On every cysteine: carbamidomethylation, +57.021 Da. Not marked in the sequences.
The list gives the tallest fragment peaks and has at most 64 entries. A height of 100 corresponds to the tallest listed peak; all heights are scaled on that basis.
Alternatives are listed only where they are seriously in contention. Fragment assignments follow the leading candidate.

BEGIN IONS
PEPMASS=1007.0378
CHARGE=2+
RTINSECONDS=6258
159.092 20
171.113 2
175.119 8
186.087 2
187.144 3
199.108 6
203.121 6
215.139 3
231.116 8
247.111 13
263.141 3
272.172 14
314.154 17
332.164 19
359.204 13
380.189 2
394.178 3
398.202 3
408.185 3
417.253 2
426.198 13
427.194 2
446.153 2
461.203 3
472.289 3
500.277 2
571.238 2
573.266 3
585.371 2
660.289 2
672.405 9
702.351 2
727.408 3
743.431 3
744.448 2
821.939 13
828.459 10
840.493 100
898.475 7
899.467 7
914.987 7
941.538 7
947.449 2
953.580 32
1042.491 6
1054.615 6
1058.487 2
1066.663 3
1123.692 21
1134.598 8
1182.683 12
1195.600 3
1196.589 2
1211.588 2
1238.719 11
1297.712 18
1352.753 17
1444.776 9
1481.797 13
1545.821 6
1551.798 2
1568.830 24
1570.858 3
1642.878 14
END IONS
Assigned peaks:
175.119 y1 +R
272.172 y2 +P
359.204 y3 +S
472.289 y4 +L
585.371 y5 +L
672.405 y6 +S
840.493 y8 +PA
953.580 y9 +L
1066.663 y10 +L
1123.692 y11 +G
1238.719 y12 +D
1352.753 y13 +N
1481.797 y14 +E
1568.830 y15 +S
231.116 b2 +MV
332.164 b3 +T
1551.798 y15-NH3
314.154 b3-H2O
1042.491 b10-H2O
203.121 a2
171.113 internal-GL
187.144 internal-TL-CO
215.139 internal-TL
446.153 internal-SEND
Best candidate: MVTLSENDGLLPASLLSPR (confident, 99%)
Modifications: none; Chemical formula: C87H149N23O29S; Monoisotopic mass: 2012.0612 Da; Mass error: -0.1 ppm; Intensity explained: 59%; Cleavages seen: 16 of 18; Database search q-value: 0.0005; Measured neutral mass: 2012.061 Da; Order taken from the database: M1-V2, P12-A13

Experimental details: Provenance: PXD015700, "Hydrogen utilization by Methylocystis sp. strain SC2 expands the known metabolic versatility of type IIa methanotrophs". The origin of the sample is Methylocystis hydrogenophila. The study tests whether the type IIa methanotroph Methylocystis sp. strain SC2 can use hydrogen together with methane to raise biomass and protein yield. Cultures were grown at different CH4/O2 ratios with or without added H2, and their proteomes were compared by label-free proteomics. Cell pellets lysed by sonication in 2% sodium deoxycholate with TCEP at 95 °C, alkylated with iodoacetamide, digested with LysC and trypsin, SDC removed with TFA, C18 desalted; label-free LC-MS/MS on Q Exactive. Sample conditions: strain: SC2; material: cells. The digesting enzyme was trypsin. Measured on Q Exactive.